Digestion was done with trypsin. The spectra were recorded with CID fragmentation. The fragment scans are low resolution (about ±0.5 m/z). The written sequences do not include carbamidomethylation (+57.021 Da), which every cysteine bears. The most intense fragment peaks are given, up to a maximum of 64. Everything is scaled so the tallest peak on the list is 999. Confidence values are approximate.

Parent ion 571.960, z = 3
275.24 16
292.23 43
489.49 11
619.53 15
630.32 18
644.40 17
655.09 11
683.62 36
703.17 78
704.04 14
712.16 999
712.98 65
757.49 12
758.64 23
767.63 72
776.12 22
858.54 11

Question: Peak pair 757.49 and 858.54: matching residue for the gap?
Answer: Gap 101.05: threonine (T), residue mass 101.05.

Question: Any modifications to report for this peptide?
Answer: Negative.

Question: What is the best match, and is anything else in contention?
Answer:
  YQGGANAGHTLVVNGQK	99%

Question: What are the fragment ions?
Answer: 275.24 is y2, 292.23 is b2, 683.62 is y14^2, 712.16 is y15^2, 757.49 is y7, 776.12 is y16^2, 858.54 is y8

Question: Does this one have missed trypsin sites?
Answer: It has none.